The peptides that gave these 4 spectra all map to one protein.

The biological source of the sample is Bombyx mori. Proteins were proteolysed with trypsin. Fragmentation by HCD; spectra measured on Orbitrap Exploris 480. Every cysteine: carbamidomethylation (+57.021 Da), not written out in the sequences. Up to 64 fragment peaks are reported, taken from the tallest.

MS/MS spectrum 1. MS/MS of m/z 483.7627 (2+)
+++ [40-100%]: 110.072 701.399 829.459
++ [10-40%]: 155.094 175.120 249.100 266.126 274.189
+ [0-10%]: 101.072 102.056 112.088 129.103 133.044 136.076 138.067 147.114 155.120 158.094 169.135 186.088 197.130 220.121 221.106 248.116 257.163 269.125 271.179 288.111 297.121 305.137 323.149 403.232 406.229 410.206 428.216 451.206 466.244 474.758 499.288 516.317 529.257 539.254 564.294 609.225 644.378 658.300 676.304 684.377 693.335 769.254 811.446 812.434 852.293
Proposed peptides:
  HQGGALEVR 99%
Assigned peaks:
mz,ion
101.072,Imm-Q
102.056,Imm-E
110.072,Imm-H
112.088,Imm-R-NH3
158.094,y1-NH3
175.120,y1
186.088,int(QG)
248.116,b2-H2O
249.100,b2-NH3
257.163,y2-NH3
266.126,b2
274.189,y2
305.137,b3-H2O
323.149,b3
403.232,y3
406.229,y8-H2O++
451.206,b5
474.758,p-H2O++
499.288,y4-NH3
516.317,y4
564.294,b6
644.378,y6
676.304,b7-NH3
684.377,y7-NH3
693.335,b7
701.399,y7
811.446,y8-H2O
812.434,y8-NH3
829.459,y8

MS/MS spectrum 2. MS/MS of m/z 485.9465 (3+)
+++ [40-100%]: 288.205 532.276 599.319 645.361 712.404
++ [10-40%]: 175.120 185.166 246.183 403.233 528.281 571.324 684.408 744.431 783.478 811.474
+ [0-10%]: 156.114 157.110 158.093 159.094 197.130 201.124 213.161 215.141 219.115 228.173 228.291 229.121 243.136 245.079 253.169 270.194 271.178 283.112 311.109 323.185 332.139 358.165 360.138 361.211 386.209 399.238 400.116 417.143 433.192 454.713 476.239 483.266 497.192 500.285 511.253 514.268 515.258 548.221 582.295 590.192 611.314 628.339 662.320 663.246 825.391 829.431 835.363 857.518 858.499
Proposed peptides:
  RLEEALVLEDLR 99%
Assigned peaks:
mz,ion
157.110,y1-H2O
158.093,y1-NH3
175.120,y1
185.166,int(LV-CO)
201.124,int(DL-CO)
213.161,int(LV)
215.141,int(LE-CO)
229.121,int(DL)
243.136,int(LE)
245.079,int(ED)
253.169,b2-NH3
270.194,b2
271.178,y2-NH3
288.205,y2
323.185,y5++
358.165,int(LED)
386.209,y3-NH3
399.238,b3
403.233,y3
500.285,a4
511.253,b4-NH3
514.268,y4-H2O
528.281,b4
532.276,y4
571.324,a5
582.295,b5-NH3
599.319,b5
628.339,y5-NH3
645.361,y5
684.408,a6
712.404,b6
744.431,y6
783.478,a7
811.474,b7
857.518,y7

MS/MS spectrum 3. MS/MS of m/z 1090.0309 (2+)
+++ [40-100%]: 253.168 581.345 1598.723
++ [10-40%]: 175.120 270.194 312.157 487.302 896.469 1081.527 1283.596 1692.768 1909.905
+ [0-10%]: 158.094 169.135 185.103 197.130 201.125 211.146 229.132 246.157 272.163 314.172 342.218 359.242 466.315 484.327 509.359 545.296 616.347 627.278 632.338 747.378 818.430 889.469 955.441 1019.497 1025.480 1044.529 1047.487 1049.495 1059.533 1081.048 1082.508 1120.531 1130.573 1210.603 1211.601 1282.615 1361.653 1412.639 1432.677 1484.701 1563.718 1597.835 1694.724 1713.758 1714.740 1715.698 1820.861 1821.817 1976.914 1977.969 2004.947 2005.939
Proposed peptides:
  LRPVDWEYACAAMEQLAR 99%
Assigned peaks:
mz,ion
158.094,y1-NH3
169.135,int(PV-CO)
175.120,y1
197.130,int(PV)
229.132,y2-NH3
246.157,y2
253.168,b2-NH3
270.194,b2
312.157,int(PVD)
342.218,y3-NH3
359.242,y3
466.315,b4
487.302,y4
581.345,b5
616.347,y5
627.278,int(PVDWE)
818.430,y7
889.469,y8
896.469,b7
955.441,y16++
1049.495,y9
1059.533,b8
1081.527,p-NH3++
1120.531,y10
1130.573,b9
1283.596,y11
1412.639,y12
1432.677,b12
1563.718,b13
1598.723,y13
1692.768,b14
1713.758,y14
2004.947,b17
2005.939,b17 M+1

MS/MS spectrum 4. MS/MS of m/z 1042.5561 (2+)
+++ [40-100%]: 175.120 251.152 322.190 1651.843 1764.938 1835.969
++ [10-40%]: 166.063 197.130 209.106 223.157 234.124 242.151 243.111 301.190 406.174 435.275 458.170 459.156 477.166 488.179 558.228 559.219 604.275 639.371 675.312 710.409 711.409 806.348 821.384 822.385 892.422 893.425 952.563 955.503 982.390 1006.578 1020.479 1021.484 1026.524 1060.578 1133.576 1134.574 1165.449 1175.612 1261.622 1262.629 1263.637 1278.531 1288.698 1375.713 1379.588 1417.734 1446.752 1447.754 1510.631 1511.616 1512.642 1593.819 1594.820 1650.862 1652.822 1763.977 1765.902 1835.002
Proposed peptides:
  LHALGFALQLQAPEQYER 99%
Assigned peaks:
mz,ion
175.120,y1
223.157,a2
242.151,int(ALG)
251.152,b2
322.190,b3
435.275,b4
639.371,b6
710.409,b7
821.384,y6
892.422,y7
955.503,b17++
1020.479,y8
1133.576,y9
1261.622,y10

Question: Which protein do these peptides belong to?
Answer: Ecdysteroid 22-phosphate (eck, Q0PCR8).

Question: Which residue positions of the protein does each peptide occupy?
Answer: RLEEALVLEDLR (119-130), LRPVDWEYACAAMEQLAR (140-157), LHALGFALQLQAPEQYER (158-175), HQGGALEVR (249-257).

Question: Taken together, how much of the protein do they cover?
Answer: They account for 57 of the protein's 386 residues (15%).